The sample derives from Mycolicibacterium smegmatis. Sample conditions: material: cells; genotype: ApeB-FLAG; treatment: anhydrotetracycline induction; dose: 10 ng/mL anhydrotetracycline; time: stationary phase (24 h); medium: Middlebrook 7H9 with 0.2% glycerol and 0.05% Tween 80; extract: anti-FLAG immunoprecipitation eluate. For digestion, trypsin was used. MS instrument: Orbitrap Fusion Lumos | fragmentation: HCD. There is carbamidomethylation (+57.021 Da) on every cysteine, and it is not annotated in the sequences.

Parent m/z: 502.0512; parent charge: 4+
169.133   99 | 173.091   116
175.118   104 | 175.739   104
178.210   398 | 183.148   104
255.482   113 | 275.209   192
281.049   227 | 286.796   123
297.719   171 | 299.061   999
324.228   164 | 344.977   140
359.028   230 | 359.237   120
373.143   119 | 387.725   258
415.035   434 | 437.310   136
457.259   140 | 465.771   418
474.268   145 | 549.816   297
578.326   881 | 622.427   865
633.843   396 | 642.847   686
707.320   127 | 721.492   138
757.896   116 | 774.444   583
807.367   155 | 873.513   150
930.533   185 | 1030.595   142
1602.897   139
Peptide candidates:
* LGKPLLVEGPAGVGKTELAR | 0.90
Calculated mass: 2004.1732 Da
Share of listed intensity explained: 54%
Cleavages seen: 9 of 19
Organism: Mycolicibacterium smegmatis
Measured neutral mass: 2004.176 Da
Order taken from the database: L1-L6, P10-A11, G14-E17, L18-A19
Identified fragments: 175.118 = y(1), 324.228 = int. PLL, 359.237 = y(3), 387.725 = y(7)(2+), 457.259 = y(9)-NH3(2+), 465.771 = y(9)(2+), 549.816 = y(11)(2+), 578.326 = y(12)(2+), 622.427 = b(6), 633.843 = y(13)-H2O(2+), 642.847 = y(13)(2+), 721.492 = b(7), 774.444 = y(7), 873.513 = y(8), 930.533 = y(9)